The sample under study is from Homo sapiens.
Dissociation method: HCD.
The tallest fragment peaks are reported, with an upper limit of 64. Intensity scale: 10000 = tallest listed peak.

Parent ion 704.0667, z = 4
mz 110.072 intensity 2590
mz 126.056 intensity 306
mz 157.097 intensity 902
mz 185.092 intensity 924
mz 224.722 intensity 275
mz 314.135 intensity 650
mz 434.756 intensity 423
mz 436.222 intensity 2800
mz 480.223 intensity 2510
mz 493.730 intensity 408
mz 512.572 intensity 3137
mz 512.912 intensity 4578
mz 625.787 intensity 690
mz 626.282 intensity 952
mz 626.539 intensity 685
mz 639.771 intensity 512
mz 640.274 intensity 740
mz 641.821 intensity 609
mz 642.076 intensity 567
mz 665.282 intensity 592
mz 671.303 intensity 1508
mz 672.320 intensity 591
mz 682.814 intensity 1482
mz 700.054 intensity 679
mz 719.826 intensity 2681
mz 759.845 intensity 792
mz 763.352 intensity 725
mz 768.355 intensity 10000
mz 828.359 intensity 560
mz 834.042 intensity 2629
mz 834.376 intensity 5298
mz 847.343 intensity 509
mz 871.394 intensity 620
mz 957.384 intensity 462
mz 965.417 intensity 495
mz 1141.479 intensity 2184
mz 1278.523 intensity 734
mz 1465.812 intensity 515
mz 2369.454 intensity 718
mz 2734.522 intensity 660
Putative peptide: SPEPDHDSLYHPPPEEDQGEERPR
Match confidence: probable, 90%
Formula: C119H173N35O45 | Monoisotopic mass: 2812.2325 Da | Protein: Proline-rich acidic protein 1 (PRAP1, Q96NZ9) | Residues the ladder does not order: S1-P2, P4-D5, H6-Y10, P14-E16, Q18-R24
Peak annotations:
- 768.355: y13^2
- 834.376: y21^3 isotope
- 512.572: y13^3
- 436.222: y7^2
- 719.826: y12^2
- 834.042: y21^3
- 110.072: immonium H
- 480.223: y12^3
- 1141.479: b10
- 671.303: y11^2
- 185.092: b2
- 157.097: a2
- 759.845: y13-NH3^2
- 640.274: b11^2 isotope
- 1278.523: b11
- 763.352: y19^3
- 314.135: b3
- 639.771: b11^2
- 493.730: y8^2